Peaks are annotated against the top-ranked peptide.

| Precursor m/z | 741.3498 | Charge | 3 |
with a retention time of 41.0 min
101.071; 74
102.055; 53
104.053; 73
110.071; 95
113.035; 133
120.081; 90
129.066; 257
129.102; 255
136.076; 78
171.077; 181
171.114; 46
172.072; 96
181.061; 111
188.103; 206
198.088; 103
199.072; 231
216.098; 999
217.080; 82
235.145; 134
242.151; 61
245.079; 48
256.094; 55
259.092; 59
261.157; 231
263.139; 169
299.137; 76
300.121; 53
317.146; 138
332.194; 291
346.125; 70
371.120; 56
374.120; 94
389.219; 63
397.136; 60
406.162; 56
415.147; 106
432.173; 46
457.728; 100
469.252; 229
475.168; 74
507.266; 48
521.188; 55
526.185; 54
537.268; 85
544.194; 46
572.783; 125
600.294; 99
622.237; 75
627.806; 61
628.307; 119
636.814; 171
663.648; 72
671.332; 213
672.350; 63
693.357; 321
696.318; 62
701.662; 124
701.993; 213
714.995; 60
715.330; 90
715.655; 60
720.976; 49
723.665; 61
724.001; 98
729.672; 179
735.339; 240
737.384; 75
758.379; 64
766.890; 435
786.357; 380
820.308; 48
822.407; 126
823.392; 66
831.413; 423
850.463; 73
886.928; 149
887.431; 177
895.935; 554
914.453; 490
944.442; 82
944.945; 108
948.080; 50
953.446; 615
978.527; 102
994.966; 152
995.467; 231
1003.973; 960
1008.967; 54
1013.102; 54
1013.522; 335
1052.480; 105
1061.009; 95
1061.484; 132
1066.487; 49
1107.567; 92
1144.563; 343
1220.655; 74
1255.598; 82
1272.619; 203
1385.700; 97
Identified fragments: 101.07 [immonium Q], 102.06 [immonium E], 104.05 [immonium M], 110.07 [immonium H], 120.08 [immonium F], 129.07 [internal-AG], 129.10 [y1-H2O], 188.10 [a2], 198.09 [b2-H2O], 199.07 [b2-NH3], 216.10 [b2], 242.15 [internal-LQ], 245.08 [internal-DE], 259.09 [internal-EE], 261.16 [y3], 299.14 [b3-H2O], 300.12 [b3-NH3], 317.15 [b3], 332.19 [y4], 346.13 [internal-TDE], 374.12 [internal-DEE], 389.22 [internal-FLQ], 406.16 [internal-EEF], 415.15 [b4-NH3], 432.17 [b4], 457.73 [y9²⁺], 469.25 [y5], 475.17 [internal-TDEE], 507.27 [y10²⁺], 521.19 [internal-DEEF], 544.19 [b5-NH3], 572.78 [y11²⁺], 600.29 [y6], 627.81 [y12-H2O²⁺], 628.31 [y12-NH3²⁺], 636.81 [y12²⁺], 671.33 [y7], 693.36 [y13²⁺], 735.34 [parent-H2O³⁺], 758.38 [y14-NH3²⁺], 766.89 [y14²⁺], 786.36 [y8], 820.31 [b7-NH3], 822.41 [y15-H2O²⁺], 831.41 [y15²⁺], 886.93 [y16-H2O²⁺], 887.43 [y16-H2O²⁺ M+1], 895.94 [y16²⁺], 914.45 [y9], 944.44 [y17-H2O²⁺], 944.95 [y17-H2O²⁺ M+1], 953.45 [y17²⁺], 994.97 [y18-H2O²⁺], 995.47 [y18-NH3²⁺], 1003.97 [y18²⁺], 1013.52 [y10], 1052.48 [y19-NH3²⁺], 1144.56 [y11], 1255.60 [y12-NH3], 1272.62 [y12], 1385.70 [y13]
Proposed sequence: TNTDEEFLQMVKDAMHAGGK
Certainty: 99%
Other candidates: none
Matched intensity: 77%
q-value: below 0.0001
Organism: Methanococcus maripaludis
Probably co-isolated: YVIEGALSIKDQF, 2+, precursor 741.90. Ions: 263.14 [b2], 537.27 [y4], 737.38 [y6], 850.46 [y7], 978.53 [y9], 1107.57 [y10], 1220.66 [y11]

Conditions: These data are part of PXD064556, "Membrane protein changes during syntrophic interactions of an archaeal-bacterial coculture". Species in the dataset: Nitratidesulfovibrio vulgaris str. Hildenborough and Methanococcus maripaludis S2. Experimental condition: treatment: monoculture; material: whole cells; medium: CCMA medium, anaerobic, 37 °C; time: stationary phase. Digestion of the proteins employed trypsin. Precursors were fragmented using HCD; instrument: Orbitrap Exploris 480.